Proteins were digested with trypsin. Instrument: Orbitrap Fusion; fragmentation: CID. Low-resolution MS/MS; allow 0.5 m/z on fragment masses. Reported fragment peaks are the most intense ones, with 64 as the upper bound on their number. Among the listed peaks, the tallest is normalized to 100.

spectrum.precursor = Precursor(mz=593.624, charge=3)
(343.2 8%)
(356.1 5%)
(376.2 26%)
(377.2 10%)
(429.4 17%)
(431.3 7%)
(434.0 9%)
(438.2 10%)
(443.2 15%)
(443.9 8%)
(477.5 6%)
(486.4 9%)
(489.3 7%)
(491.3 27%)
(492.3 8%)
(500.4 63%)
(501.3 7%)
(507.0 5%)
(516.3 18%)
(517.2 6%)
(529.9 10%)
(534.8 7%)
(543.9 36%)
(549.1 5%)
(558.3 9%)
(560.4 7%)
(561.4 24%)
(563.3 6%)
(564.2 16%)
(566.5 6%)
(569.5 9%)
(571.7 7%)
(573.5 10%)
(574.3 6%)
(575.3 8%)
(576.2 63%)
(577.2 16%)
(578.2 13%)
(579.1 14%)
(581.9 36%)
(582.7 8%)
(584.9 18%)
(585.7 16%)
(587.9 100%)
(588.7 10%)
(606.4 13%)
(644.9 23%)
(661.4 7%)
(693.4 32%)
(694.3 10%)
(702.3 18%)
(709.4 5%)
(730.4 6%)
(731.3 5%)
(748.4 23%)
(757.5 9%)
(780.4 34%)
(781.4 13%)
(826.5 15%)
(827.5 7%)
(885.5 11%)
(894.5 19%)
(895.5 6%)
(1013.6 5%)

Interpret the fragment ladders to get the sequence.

A precursor at m/z 593.624 with charge 3+ means a neutral mass of 1777.850 Da.

y ladder from the C-terminus, baseline water + proton = 19.018:
y1 376.2: +357.2 = K(+229.16)
y2 491.3: +115.1 = D
y3 606.4: +115.1 = D
y4 693.4: +87.0 = S
y5 780.4: +87.0 = S
y6 894.5: +114.1 = N
The whole peptide (MH+) lies 884.4 above the last y ion, matching a gap that this step does not resolve

Series: b; read from: N-terminus; start: a proton (1.007):
b(n) 661.4: +660.4 = a gap that this step does not resolve
b(n) 748.4: +87.0 = S
b(n) 885.5: +137.1 = H

Reading, N- to C-terminus: (660.4 Da)SHNSSDDK[+229.1629] (unresolved stretches are given as masses).

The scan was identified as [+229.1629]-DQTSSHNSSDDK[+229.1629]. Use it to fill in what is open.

[+229.1629]-DQTS accounts for the 660.4 gap (calc. 660.328).
The whole peptide comes to 1777.848 Da, against 1777.850 measured.

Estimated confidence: 99%
Peak annotations:
y1 376.2
b6++ 443.2
y2 491.3
y2 13C 492.3
b7++ 500.4
y7++ 516.3
b8-H2O++ 534.8
b8++ 543.9
precursor-H2O+++ 587.9
y3 606.4
b10++ or y10-H2O++ 644.9
b4 661.4
y4 693.4
y4 13C 694.3
b11++ 702.3
b5-H2O 730.4
b5 748.4
y5 780.4
y5 13C 781.4
b6 885.5
y6 894.5
y6 13C 895.5